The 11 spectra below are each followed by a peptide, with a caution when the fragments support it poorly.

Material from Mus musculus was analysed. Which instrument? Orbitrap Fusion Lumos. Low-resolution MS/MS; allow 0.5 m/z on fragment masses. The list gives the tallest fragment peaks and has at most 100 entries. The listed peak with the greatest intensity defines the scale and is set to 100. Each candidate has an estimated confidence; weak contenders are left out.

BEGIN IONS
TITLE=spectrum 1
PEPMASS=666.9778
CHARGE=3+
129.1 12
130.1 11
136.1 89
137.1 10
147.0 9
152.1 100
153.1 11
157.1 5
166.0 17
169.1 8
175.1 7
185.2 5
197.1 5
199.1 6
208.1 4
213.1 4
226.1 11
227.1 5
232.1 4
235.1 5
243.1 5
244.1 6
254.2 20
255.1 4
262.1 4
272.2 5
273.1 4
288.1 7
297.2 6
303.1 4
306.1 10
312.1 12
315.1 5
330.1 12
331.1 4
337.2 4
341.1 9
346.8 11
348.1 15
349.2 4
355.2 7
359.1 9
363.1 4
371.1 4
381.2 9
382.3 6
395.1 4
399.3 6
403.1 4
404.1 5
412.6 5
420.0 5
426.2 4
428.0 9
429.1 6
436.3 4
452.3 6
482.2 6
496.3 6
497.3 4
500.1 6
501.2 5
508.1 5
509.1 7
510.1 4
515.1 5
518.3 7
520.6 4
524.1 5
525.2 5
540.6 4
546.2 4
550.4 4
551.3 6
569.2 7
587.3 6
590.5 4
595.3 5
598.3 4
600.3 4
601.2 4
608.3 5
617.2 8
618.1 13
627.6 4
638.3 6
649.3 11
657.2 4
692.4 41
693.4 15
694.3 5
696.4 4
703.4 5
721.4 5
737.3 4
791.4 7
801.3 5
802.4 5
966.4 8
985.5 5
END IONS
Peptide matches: {"RPSLDS[Phospho]TENQVPVDSFK": "40%", "RPS[Phospho]LDSTENQVPVDSFK": "35%", "RPSLDST[Phospho]ENQVPVDSFK": "25%"}
The doubt is over which residue is modified.
Source protein: Proto-oncogene tyrosine-protein kinase receptor Ret (Ret, P35546) | Location: 695-711 | Measured neutral mass: 1997.912 Da
Fragment ions (best match): y_1+ (147.0); y_3+ (381.2); y_4+ (496.3); y_5+ (595.3); y_6+ (692.4); y_6++ (346.8); y_7+ (791.4); b_2+ (254.2); b_3+ (341.1); b_8+ (966.4); b_4-H2O+ (436.3); b_5-H2O+ (551.3); b_6-H3PO4+ (638.3); a_2+ (226.1); a_1+ or y_1-H2O+ (129.1); y_6+ iso1 (693.4)

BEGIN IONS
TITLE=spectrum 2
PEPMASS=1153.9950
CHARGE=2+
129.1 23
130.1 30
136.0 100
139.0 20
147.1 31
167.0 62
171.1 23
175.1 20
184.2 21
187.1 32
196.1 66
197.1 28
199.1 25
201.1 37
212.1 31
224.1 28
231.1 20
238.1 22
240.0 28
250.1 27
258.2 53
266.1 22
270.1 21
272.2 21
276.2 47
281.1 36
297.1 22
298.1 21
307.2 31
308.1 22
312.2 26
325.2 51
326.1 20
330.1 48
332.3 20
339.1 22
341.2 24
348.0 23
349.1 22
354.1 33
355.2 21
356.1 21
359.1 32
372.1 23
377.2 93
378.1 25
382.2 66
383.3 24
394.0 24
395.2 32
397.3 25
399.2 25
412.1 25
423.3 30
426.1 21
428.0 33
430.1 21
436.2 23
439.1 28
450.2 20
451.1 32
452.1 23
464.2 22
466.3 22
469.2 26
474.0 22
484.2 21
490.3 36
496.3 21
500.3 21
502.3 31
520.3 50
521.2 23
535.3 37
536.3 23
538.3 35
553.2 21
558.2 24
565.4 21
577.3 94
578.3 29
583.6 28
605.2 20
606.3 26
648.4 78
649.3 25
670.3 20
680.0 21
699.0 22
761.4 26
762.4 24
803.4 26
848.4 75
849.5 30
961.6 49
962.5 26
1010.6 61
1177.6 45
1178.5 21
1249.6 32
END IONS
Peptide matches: {"GS[Phospho]PTGSS[Phospho]PNNASELSLASLTEK": "55%", "GSPTGS[Phospho]S[Phospho]PNNASELSLASLTEK": "20%", "GSPT[Phospho]GSS[Phospho]PNNASELSLASLTEK": "15%"}
The doubt is over which residue is modified.
Source protein: Cytospin-B (Specc1, Q5SXY1) | Location: 354-375 | Measured neutral mass: 2305.975 Da
Fragment ions (best match): y_1+ (147.1); y_2+ (276.2); y_3+ (377.2); y_4+ (490.3); y_5+ (577.3); y_6+ (648.4); y_7+ (761.4); y_8+ (848.4); y_9+ (961.6); y_11+ (1177.6); y_1-H2O+ (129.1); y_1-NH3+ (130.1); b_3-H3PO4+ (224.1); b_4-H3PO4+ (325.2); b_5-H3PO4+ (382.2); b_6-H3PO4+ (469.2); y_3+ iso1 (378.1); b_5-H3PO4+ iso1 (383.3); y_5+ iso1 (578.3); y_6+ iso1 (649.3); y_8+ iso1 (849.5); y_9+ iso1 (962.5); y_11+ iso1 (1178.5)

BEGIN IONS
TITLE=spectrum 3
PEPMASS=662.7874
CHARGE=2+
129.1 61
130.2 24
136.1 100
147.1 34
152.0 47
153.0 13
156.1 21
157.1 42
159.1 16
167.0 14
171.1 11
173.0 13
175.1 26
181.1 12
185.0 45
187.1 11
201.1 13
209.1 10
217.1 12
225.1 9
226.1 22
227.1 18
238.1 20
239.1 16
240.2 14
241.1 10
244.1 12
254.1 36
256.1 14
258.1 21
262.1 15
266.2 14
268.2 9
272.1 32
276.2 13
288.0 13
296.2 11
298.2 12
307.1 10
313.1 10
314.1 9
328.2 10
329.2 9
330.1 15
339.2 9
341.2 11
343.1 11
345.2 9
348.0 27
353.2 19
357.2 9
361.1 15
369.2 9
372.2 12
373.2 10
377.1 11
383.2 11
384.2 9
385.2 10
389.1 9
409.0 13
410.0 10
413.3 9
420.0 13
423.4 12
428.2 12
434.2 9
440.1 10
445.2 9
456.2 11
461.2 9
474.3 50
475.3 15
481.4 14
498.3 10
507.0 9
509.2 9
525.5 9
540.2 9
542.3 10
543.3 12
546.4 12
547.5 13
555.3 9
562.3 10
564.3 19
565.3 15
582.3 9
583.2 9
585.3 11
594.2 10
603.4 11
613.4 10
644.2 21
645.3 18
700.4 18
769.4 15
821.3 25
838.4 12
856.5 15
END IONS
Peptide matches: {"SPSVSS[Phospho]PEPTEK": "95%"}
Chemical formula: C52H86N13O25P | Source protein: Serine/arginine repetitive matrix protein 2 (Srrm2, Q8BTI8) | Location: 1683-1694 | Measured neutral mass: 1323.560 Da
Fragment ions: y_1+ (147.1); y_2+ (276.2); y_3+ (377.1); y_4+ (474.3); y_6+ (700.4); b_2+ (185.0); b_3+ (272.1); y_1-H2O+ (129.1); y_4-H2O+ (456.2); y_5-H2O+ (585.3); y_7-H3PO4+ (769.4); b_2-H2O+ (167.0); b_3-H2O+ (254.1); b_4-H2O+ (353.2); a_2+ (157.1); a_3+ (244.1); y_4+ iso1 (475.3)

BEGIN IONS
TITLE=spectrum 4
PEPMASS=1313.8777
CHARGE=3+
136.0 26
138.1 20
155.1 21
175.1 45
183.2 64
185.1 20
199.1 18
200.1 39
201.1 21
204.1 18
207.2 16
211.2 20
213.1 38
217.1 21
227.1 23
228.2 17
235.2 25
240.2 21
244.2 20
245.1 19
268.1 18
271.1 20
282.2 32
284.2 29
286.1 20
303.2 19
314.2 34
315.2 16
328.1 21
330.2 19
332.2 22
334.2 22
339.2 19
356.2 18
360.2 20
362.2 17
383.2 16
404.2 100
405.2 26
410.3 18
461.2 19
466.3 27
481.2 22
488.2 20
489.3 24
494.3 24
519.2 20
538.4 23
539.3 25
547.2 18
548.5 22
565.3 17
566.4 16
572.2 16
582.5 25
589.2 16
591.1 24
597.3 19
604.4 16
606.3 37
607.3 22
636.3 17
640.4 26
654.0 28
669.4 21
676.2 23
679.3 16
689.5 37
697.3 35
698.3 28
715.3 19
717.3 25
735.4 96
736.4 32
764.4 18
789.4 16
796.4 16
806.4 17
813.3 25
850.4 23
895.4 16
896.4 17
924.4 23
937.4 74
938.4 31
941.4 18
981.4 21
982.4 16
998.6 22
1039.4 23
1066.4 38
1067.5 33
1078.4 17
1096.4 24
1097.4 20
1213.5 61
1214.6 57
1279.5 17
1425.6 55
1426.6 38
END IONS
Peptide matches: {"QVSS[Phospho]ESDPEGPIAAQMLSFVMDDPDFESDESDTQR": "65%", "QVS[Phospho]SESDPEGPIAAQMLSFVMDDPDFESDESDTQR": "20%", "QVSSES[Phospho]DPEGPIAAQMLSFVMDDPDFESDESDTQR": "10%"}
The doubt is over which residue is modified.
Source protein: Rab-like protein 6 (Rabl6, Q5U3K5) | Location: 548-582 | Measured neutral mass: 3938.611 Da
Fragment ions (best match): y_1+ (175.1); y_2+ (303.2); y_3+ (404.2); y_4+ (519.2); y_5+ (606.3); y_6+ (735.4); y_7+ (850.4); y_8+ (937.4); y_9+ (1066.4); y_10+ (1213.5); y_12+ (1425.6); b_7+ (813.3); b_9+ (1039.4); b_10+ (1096.4); b_13++ (689.5); y_6-H2O+ (717.3); b_7-H3PO4+ (715.3); b_9-H3PO4+ (941.4); a_2+ (200.1); y_3+ iso1 (405.2); y_6+ iso1 (736.4); y_8+ iso1 (938.4); b_10+ iso1 (1097.4); y_10+ iso1 (1214.6); y_12+ iso1 (1426.6)

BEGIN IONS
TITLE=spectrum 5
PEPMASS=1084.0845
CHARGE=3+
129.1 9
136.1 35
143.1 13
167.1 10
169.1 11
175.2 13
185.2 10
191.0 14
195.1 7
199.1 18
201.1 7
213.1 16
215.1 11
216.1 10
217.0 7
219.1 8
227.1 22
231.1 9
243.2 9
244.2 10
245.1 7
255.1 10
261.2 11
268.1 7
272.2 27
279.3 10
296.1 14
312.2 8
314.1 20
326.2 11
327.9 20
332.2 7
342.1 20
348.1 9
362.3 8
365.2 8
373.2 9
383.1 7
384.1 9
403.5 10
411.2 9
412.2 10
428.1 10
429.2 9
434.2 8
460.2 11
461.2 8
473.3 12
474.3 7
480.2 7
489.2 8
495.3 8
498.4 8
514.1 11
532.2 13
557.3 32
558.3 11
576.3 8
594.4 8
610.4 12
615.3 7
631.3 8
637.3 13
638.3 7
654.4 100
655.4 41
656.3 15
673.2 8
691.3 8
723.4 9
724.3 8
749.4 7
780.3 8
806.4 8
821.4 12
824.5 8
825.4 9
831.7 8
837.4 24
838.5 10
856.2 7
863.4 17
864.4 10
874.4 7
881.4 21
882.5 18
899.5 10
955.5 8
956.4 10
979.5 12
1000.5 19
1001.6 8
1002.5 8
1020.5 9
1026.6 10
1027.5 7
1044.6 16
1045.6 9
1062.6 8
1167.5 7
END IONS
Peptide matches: {"SMES[Phospho]DPEDFSDETNTETLYGTS[Phospho]PPSTPR": "35%", "SMESDPEDFSDETNTET[Phospho]LYGTS[Phospho]PPSTPR": "30%", "SMESDPEDFSDETNT[Phospho]ETLYGTS[Phospho]PPSTPR": "10%", "SMESDPEDFS[Phospho]DETNTETLYGTS[Phospho]PPSTPR": "10%"}
The doubt is over which residue is modified.
Source protein: Mitogen-activated protein kinase kinase kinase 4 (Map3k4, O08648) | Location: 56-83 | Measured neutral mass: 3249.232 Da
Fragment ions (best match): y_1+ (175.2); y_2+ (272.2); y_3+ (373.2); y_4+ (460.2); y_5+ (557.3); y_5++ (279.3); y_6+ (654.4); y_6++ (327.9); y_7+ (821.4); y_7++ (411.2); y_9+ (979.5); b_2+ (219.1); b_3+ (348.1); b_7+ (856.2); y_2-NH3+ (255.1); y_6-NH3+ (637.3); y_7-H3PO4+ (723.4); y_8-H3PO4+ (824.5); y_9-H3PO4+ (881.4); y_10-H3PO4+ (1044.6); b_2-H2O+ (201.1); b_5-H3PO4+ (532.2); b_9-H3PO4+ (1020.5); b_15-H2O++ (874.4); immonium Y (136.1); y_5+ iso1 (558.3); y_6+ iso1 (655.4); y_10-H3PO4+ iso1 (1045.6)

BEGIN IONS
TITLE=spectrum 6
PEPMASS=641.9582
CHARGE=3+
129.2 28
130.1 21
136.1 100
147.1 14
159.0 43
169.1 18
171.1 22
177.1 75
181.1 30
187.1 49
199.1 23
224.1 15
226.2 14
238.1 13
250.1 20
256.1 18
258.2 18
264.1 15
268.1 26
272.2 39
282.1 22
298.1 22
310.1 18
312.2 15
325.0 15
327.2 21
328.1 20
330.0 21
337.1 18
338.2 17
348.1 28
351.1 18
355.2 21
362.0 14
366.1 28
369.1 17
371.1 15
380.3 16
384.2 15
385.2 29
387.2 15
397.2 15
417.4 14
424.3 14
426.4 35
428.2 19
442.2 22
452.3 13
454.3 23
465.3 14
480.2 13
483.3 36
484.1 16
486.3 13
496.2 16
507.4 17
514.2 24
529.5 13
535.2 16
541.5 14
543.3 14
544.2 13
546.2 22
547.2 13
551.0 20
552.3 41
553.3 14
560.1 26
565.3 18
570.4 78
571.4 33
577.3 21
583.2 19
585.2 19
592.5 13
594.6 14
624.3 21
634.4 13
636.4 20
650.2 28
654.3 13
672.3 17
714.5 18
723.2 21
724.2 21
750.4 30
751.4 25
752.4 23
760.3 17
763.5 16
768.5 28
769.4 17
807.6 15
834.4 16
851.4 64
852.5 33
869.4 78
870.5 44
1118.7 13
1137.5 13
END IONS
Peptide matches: {"KPASVSPTTPTSPTEGEAS[Phospho]": "55%", "KPASVSPTTPTS[Phospho]PTEGEAS": "25%", "KPASVSPTTPTSPT[Phospho]EGEAS": "15%", "KPASVSPTTPT[Phospho]SPTEGEAS": "5%"}
The doubt is over which residue is modified.
Source protein: Cytoplasmic dynein 1 light intermediate chain 1 (Dync1li1, Q8R1Q8) | Location: 505-523 | Measured neutral mass: 1922.853 Da
Fragment ions (best match): b_2+ (226.2); b_4+ (384.2); b_5+ (483.3); b_6+ (570.4); b_8+ (768.5); b_9+ (869.4); b_17++ (834.4); y_2-H3PO4+ (159.0); y_7-H3PO4+ (672.3); b_5-H2O+ (465.3); b_6-H2O+ (552.3); b_9-H2O++ (426.4); b_6-H2O+ iso1 (553.3); b_6+ iso1 (571.4); b_8+ iso1 (769.4); b_9+ iso1 (870.5)

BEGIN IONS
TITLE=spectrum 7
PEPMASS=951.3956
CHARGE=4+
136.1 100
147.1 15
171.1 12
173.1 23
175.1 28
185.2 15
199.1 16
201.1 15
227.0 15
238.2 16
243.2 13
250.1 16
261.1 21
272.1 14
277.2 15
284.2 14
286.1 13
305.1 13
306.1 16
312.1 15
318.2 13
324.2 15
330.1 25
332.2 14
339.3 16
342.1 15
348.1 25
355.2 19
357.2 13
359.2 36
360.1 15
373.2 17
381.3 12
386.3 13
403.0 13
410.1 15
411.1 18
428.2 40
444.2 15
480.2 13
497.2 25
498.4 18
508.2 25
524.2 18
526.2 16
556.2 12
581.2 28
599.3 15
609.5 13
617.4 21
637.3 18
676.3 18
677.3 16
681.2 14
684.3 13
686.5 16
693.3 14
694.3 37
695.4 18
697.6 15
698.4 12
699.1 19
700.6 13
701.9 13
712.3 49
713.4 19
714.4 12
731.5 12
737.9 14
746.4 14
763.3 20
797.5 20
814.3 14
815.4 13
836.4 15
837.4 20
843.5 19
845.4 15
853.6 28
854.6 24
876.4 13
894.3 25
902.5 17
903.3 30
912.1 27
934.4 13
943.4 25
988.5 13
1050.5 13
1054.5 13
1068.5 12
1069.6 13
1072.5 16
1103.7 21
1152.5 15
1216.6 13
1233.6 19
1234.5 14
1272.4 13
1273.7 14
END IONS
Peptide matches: no peptide assigned
Measured neutral mass: 3801.553 Da

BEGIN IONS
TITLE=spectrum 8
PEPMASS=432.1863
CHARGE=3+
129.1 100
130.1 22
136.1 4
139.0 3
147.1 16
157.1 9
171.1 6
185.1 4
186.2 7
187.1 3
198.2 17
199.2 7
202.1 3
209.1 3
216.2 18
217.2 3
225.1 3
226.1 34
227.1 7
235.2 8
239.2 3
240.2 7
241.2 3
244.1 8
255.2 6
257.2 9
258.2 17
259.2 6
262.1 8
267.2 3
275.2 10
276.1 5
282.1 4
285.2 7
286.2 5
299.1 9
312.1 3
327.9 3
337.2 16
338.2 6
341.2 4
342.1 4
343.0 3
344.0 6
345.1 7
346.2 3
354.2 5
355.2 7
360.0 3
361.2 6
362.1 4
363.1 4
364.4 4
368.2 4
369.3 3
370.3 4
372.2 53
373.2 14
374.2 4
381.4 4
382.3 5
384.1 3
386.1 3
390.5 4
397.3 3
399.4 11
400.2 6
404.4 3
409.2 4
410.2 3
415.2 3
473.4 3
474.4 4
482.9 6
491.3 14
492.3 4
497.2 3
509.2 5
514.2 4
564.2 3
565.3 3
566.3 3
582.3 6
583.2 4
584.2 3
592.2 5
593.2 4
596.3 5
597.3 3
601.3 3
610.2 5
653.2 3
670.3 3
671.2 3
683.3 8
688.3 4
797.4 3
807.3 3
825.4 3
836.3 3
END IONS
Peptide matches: {"SKS[Phospho]DNSSHPQK": "95%"}
Chemical formula: C48H80N17O23P | Source protein: Sphingosine 1-phosphate receptor 1 (S1pr1, O08530) | Location: 353-363 | Measured neutral mass: 1293.537 Da
Fragment ions: y_1+ (147.1); y_2+ (275.2); y_3+ (372.2); y_4+ (509.2); y_5+ (596.3); y_6+ (683.3); y_7+ (797.4); y_7++ (399.4); b_2+ (216.2); y_1-H2O+ (129.1); y_2-H2O+ (257.2); b_2-H2O+ (198.2); b_5-H3PO4+ (514.2); b_6-H3PO4+ (601.3); b_7-H3PO4+ (688.3); b_8-H3PO4+ (825.4); y_5++ or y_8-H2O+++ (299.1); y_4-H2O+ or y_9-H3PO4++ (491.3); y_3+ iso1 (373.2)

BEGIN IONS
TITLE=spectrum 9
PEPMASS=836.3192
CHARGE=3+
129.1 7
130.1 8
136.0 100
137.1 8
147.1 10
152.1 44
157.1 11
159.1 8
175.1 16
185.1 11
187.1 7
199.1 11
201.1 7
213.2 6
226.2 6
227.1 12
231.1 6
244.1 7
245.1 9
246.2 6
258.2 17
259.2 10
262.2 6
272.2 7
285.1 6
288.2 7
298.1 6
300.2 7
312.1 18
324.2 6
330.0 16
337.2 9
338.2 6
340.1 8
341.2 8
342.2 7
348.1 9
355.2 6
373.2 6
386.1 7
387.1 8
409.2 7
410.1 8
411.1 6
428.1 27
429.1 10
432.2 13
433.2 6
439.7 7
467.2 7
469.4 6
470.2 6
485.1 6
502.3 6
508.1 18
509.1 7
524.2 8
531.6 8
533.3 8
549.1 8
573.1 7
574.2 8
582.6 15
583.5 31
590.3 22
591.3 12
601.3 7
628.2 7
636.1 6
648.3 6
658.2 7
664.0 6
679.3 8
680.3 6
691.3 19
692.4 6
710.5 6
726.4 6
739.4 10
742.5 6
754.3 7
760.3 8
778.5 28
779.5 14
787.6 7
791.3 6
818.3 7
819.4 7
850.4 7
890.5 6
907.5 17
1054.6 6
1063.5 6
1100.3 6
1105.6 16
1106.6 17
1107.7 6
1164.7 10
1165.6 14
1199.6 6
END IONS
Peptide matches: {"LADLEHS[Phospho]SGES[Phospho]S[Phospho]FESTGTGLSR": "35%", "LADLEHSS[Phospho]GES[Phospho]S[Phospho]FESTGTGLSR": "25%", "LADLEHS[Phospho]S[Phospho]GES[Phospho]SFESTGTGLSR": "20%", "LADLEHS[Phospho]S[Phospho]GESS[Phospho]FESTGTGLSR": "20%"}
The doubt is over which residue is modified.
Source protein: Transcription factor HIVEP2 (Hivep2, Q3UHF7) | Location: 936-957 | Measured neutral mass: 2505.936 Da
Fragment ions (best match): y_1+ (175.1); y_2+ (262.2); y_4+ (432.2); y_5+ (533.3); y_6+ (590.3); y_7+ (691.3); y_8+ (778.5); y_9+ (907.5); y_10+ (1054.6); b_2+ (185.1); b_3+ (300.2); b_6+ (679.3); b_6++ (340.1); y_2-H2O+ (244.1); y_2-NH3+ (245.1); y_13-H3PO4++ (710.5); b_5-H2O+ (524.2); a_2+ or y_1-H2O+ (157.1); y_7+ iso1 (692.4); y_8+ iso1 (779.5)

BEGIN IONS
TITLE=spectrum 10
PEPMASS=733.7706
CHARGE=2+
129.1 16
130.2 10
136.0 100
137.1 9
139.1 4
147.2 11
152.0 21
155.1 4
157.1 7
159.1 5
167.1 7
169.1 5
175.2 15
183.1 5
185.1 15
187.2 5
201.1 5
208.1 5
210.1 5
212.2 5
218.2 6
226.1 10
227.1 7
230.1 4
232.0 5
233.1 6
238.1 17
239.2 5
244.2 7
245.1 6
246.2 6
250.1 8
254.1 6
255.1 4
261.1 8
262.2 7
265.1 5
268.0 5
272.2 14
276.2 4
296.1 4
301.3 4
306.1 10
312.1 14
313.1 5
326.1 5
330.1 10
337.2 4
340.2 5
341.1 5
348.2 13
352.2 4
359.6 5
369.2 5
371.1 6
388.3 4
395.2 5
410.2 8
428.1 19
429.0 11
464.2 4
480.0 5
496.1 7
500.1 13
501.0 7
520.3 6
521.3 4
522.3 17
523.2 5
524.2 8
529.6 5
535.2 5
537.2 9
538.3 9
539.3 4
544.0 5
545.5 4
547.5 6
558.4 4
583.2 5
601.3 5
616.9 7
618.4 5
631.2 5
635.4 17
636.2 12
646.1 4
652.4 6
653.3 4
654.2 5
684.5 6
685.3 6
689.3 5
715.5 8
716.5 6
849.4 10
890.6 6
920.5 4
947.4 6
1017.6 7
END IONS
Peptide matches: {"SPS[Phospho]PAGGGSS[Phospho]PYSR": "70%", "S[Phospho]PSPAGGGSS[Phospho]PYSR": "25%"}
The doubt is over which residue is modified.
Source protein: Cyclin-dependent kinase 13 (Cdk13, Q69ZA1) | Location: 341-354 | Measured neutral mass: 1465.527 Da
Fragment ions (best match): y_1+ (175.2); y_4+ (522.3); y_5+ (689.3); y_9+ (947.4); b_2+ (185.1); b_3+ (352.2); b_5+ (520.3); y_2-H2O+ (244.2); y_9-H3PO4+ (849.4); y_10-H3PO4+ (920.5); y_11-H3PO4+ (1017.6); b_2-H2O+ (167.1); b_3-H3PO4+ (254.1); immonium Y (136.0); y_4+ iso1 (523.2)

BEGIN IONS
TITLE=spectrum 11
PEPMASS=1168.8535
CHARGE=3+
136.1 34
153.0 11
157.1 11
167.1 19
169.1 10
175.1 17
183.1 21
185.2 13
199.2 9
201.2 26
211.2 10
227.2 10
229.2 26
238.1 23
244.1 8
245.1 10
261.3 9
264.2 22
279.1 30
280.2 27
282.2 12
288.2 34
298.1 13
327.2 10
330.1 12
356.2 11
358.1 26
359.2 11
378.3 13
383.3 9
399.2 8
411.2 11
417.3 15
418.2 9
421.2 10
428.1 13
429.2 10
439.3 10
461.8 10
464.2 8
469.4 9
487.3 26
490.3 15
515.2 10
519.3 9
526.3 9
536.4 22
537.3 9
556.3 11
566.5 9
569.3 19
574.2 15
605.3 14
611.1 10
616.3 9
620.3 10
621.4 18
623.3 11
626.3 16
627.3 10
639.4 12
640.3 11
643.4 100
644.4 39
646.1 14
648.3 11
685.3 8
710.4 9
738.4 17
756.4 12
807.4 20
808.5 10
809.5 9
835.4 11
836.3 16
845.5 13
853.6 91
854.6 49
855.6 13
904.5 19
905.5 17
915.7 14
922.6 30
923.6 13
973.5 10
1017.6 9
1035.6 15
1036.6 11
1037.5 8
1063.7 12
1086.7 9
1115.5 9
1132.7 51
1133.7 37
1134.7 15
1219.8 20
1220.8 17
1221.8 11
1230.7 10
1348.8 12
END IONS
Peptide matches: no confident match
Measured neutral mass: 3503.539 Da